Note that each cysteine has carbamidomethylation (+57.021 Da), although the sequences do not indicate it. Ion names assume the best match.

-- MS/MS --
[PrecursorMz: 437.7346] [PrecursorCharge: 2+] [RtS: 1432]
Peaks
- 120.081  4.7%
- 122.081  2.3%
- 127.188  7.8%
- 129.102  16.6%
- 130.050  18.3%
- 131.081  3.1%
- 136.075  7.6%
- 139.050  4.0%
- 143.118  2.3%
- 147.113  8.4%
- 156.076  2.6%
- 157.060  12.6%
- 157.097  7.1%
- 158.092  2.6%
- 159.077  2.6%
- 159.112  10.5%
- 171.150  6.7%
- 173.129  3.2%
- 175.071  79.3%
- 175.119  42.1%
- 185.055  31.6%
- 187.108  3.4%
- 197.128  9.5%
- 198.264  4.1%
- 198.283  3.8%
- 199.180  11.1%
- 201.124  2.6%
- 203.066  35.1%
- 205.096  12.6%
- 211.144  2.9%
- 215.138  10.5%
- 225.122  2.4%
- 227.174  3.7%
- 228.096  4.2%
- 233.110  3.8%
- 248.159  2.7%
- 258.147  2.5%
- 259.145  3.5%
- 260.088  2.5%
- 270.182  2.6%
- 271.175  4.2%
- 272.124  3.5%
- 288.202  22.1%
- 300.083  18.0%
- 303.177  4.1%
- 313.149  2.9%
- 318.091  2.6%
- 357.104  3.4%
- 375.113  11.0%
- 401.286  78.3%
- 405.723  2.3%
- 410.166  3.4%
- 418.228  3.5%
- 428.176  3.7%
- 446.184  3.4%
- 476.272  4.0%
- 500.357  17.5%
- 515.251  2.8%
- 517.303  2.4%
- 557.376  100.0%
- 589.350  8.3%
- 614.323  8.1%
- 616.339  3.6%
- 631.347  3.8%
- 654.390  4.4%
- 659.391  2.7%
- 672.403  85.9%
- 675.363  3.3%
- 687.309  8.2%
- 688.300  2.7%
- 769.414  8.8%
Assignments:
175.119,y1 +R
288.202,y2 +I
401.286,y3 +L
500.357,y4 +V
557.376,y5 +G
672.403,y6 +D
203.066,b2 +DS
318.091,b3 +D
375.113,b4 +G
158.092,y1-NH3
271.175,y2-NH3
654.390,y6-H2O
185.055,b2-H2O
300.083,b3-H2O
357.104,b4-H2O
175.071,a2
129.102,GV-CO internal
157.097,GV internal
199.180,LI-CO internal
227.174,LI internal
260.088,SDG internal
270.182,GVL internal
272.124,DGV internal
Top candidate: DSDGVLIR
Chance of being right: 99%
Formula: C36H63N11O14
Theoretical neutral mass: 873.4556 Da
Mass error: -1.1 ppm
Share of listed intensity explained: 70%
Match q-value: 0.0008
Source protein: Aminopeptidase (Npepps, A0A2B4S8M8)
Observed mass: 873.455 Da
Stretches of unproven order: D1-S2

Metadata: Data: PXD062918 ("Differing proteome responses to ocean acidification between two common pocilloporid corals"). Derived from Stylophora pistillata. Sample details: material: whole body tissue; treatment: seawater pCO2 ~480 ppm (control); time: 62 days; medium: seawater at 28 C; method: Q Exactive HF, label-free. Peptides were produced with trypsin as the protease. Frag. method: HCD.